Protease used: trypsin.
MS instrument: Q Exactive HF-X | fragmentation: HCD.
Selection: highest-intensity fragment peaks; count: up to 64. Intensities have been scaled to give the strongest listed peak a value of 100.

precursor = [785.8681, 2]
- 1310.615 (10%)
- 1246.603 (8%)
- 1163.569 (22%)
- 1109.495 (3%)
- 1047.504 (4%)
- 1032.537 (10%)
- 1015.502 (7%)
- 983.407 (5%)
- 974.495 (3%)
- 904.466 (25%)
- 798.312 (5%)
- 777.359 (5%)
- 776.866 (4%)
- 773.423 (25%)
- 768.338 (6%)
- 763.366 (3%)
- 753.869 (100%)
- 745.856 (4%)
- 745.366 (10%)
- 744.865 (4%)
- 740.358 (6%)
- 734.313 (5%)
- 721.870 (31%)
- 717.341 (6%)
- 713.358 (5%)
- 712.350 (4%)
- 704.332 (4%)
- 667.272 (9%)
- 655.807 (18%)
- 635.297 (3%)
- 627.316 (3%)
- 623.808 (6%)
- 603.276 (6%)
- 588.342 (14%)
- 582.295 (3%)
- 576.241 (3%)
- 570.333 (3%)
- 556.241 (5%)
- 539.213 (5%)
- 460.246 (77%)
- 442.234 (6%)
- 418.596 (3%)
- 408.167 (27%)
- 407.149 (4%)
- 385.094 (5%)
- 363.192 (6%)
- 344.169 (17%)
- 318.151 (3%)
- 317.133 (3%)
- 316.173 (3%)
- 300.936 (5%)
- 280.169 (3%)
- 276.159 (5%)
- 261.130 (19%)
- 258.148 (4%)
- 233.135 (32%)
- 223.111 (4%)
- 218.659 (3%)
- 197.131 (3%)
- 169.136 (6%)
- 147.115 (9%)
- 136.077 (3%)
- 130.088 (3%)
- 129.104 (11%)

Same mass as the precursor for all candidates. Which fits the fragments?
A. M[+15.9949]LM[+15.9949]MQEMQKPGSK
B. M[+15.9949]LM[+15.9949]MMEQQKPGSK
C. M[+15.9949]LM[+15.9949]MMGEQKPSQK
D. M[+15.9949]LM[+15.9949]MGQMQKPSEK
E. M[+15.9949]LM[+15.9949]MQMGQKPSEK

E

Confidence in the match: firm, 99%
Marked peaks:
mz,ion
129.104,y1-H2O+
130.088,y1-NH3+
147.115,y1+
197.131,b2-CH4SO+
233.135,a2+
258.148,y2-H2O+
261.130,b2+
276.159,y2+
317.133,internal QMG
344.169,b3-CH4SO+
363.192,y3+
407.149,internal M[+15.9949]MQ
408.167,b3+
442.234,y4-H2O+
460.246,y4+
539.213,b4+
570.333,y5-H2O+
588.342,y5+
623.808,y11-CH4SO++
655.807,y11++
667.272,b5+
712.350,y12++
734.313,b6-CH4SO+
753.869,precursor-CH4SO++
773.423,y7+
776.866,precursor-H2O++
777.359,precursor-NH3++
798.312,b6+
904.466,y8+
1015.502,y9-NH3+
1032.537,y9+
1163.569,y10+
1246.603,y11-CH4SO+
1310.615,y11+